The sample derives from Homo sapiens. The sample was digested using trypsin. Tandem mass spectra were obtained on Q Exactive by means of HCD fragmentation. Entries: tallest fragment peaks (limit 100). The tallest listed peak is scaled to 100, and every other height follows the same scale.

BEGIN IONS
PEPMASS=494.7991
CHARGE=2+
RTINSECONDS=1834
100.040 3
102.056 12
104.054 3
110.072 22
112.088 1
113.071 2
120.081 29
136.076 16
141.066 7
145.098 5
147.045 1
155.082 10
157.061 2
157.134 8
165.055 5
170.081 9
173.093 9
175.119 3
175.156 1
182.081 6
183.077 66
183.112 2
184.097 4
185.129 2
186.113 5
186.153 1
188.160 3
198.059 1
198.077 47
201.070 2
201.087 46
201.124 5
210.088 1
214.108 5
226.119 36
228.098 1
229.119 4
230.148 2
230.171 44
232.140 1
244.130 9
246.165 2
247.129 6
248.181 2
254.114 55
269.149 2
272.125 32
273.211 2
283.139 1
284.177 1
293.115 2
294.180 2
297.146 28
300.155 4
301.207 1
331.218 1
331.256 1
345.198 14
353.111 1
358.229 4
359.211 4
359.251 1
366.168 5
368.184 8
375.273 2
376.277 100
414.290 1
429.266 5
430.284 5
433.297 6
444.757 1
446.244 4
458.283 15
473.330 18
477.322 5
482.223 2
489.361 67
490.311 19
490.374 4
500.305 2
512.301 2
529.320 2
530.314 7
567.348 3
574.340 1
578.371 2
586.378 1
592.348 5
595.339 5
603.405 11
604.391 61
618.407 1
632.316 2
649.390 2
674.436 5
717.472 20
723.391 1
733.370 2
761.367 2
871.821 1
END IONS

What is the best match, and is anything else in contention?
(ac)-GTALDIK(tmt) (prob. 99%)

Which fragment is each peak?
b1 (100.04); internal-AL-CO (157.13); a2 (173.09); b2-H2O (183.08); internal-AL (185.13); b2 (201.09); internal-LD-CO (201.12); internal-LD (229.12); tag ion (230.17); a3 (244.13); b3-H2O (254.11); b3 (272.13); internal-ALD (300.16); y1-NH3 (359.25); y1 (376.28); b5-H2O (482.22); y2 (489.36); y3-H2O (586.38); y3 (604.39); y4 (717.47)